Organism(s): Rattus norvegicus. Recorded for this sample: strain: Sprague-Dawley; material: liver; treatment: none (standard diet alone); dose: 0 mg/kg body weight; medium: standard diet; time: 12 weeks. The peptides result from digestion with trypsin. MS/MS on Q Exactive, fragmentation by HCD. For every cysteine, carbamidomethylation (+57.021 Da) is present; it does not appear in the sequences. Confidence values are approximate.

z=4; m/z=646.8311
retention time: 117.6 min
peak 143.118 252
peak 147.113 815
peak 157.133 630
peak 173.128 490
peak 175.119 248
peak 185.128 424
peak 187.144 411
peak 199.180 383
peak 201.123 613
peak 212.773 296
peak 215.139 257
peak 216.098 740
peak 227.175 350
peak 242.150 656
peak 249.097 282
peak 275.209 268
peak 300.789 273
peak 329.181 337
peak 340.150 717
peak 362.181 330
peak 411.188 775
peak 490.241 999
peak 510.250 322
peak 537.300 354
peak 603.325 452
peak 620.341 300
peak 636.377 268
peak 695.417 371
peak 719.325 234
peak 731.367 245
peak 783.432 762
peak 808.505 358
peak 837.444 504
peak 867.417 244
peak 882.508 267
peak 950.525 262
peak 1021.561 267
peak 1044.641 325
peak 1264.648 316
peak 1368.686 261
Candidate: [Gln->pyro-Glu]-QHLQIQSSQSSLNEAITDFAAGKK
Probability: 90%
Modifications: cyclisation to pyroglutamate on the N-terminus; Elemental formula: C111H178N32O39; Backbone bonds with an ion: 10 of 23; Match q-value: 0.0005; Source protein: Glycine N-acyltransferase-like protein (Glyatl1, B1H250); Residues: 99-122; Protein's organism: Rattus norvegicus; Precursor neutral mass: 2583.295 Da; Order taken from the database: Q1-H2, Q6-L12, N13-E14, T17-G22
Ions assigned: b4 = 490.241; y1 = 147.113; y8 = 837.444; b5 = 603.325; int(IQS) = 329.181; b3 = 362.181; y12 = 1264.648; b2 = 249.097; y2 = 275.209; y10 = 1021.561; y9 = 950.525